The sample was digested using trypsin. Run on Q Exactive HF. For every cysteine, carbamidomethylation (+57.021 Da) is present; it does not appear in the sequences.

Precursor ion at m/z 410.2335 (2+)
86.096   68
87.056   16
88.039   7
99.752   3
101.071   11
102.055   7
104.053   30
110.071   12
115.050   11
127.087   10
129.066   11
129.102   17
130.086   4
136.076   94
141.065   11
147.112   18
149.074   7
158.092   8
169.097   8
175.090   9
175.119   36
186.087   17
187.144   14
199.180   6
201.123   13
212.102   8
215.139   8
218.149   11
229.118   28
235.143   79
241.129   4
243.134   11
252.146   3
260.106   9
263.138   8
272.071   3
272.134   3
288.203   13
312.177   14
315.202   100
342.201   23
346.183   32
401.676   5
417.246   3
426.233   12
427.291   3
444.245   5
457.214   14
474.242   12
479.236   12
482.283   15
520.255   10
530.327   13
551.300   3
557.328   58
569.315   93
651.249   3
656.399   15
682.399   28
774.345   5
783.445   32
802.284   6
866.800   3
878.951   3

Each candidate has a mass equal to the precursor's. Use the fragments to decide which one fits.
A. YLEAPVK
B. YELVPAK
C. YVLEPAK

Option C: YVLEPAK. Matches (b and y ions) = 2 for A, 4 for B and 7 for C.

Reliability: secure
Fragment ions: 147.112 is y1, 218.149 is y2, 315.202 is y3, 444.245 is y4, 557.328 is y5, 656.399 is y6, 263.138 is b2, 129.102 is y1-H2O, 130.086 is y1-NH3, 201.123 is y2-NH3, 426.233 is y4-H2O, 235.143 is a2, 169.097 is int PA, 215.139 is int LE-CO, 243.134 is int LE, 342.201 is int VLE, 86.096 is immonium L/I, 102.055 is immonium E, 136.076 is immonium Y
Probably co-isolated: GGAMQTISAVHR, charge 3, m/z 409.88; its peaks: 115.050 is b2, 175.119 is y1, 186.087 is b3, 312.177 is y2, 482.283 is y4, 569.315 is y5, 682.399 is y6, 783.445 is y7